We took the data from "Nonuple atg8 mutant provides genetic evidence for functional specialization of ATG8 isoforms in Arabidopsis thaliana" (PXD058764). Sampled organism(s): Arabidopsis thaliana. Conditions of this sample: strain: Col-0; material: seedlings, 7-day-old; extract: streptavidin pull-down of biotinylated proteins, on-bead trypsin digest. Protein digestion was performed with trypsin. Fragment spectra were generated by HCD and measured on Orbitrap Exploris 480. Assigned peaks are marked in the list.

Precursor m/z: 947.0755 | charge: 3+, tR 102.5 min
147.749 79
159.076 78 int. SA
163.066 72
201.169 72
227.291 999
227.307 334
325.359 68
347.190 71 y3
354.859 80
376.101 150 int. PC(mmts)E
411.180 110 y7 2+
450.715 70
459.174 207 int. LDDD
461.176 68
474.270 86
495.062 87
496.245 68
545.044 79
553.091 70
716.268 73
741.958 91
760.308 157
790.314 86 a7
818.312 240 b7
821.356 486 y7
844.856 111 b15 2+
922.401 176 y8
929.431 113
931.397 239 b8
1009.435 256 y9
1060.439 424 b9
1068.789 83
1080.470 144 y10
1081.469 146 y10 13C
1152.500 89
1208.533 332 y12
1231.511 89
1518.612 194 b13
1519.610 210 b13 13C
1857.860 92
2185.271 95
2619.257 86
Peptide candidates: {"MSAHEDFLELDDDLGAASTPC(mmts)EVAEK": "highly likely, 90%"}
PTMs: methylthio (MMTS) blocking on C21
Chemical formula: C118H183N29O46S3
Mass error: +0.4 ppm
Intensity explained: 53%
Neutral mass: 2838.205 Da
Order taken from the database: M1-F7, L10-D13, P20-V23, A24-K26